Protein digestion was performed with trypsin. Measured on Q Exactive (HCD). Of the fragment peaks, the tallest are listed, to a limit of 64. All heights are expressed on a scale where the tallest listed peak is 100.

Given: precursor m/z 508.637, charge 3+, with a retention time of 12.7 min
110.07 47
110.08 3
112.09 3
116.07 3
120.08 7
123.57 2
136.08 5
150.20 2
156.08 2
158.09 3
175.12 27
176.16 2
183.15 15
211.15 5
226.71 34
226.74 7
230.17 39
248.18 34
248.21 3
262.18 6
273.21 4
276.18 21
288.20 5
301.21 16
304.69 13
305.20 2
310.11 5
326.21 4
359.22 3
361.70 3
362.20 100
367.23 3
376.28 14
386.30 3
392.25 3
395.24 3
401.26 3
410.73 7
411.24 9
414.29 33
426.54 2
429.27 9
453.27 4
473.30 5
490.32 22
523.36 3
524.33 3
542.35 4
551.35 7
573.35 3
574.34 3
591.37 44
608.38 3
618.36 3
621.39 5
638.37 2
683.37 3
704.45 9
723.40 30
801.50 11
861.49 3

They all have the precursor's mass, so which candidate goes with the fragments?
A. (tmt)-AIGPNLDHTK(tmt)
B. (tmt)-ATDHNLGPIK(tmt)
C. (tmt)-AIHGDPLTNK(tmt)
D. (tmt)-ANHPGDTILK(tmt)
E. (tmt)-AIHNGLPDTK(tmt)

C
In terms of matched b and y ions, the counts are 3 for A, 2 for B, 15 for C, 2 for D and 6 for E.

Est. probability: 90%
Peaks accounted for: 362.20 = b5^2+, 110.07 = H immonium, 591.37 = y3, 230.17 = cleaved tag, 414.29 = b2, 723.40 = b5, 490.32 = y2, 276.18 = b3^2+, 301.21 = b1, 183.15 = int PL-CO, 376.28 = y1, 304.69 = b4^2+, 801.50 = y5, 704.45 = y4, 410.73 = b6^2+, 551.35 = b3, 310.11 = int HGD, 473.30 = y2-NH3, 211.15 = int PL, 273.21 = a1, 386.30 = a2, 523.36 = a3, 574.34 = y3-NH3, 392.25 = y5-H2O^2+, 573.35 = y3-H2O, 608.38 = b4, 401.26 = y5^2+, 305.20 = b4^2+ isotope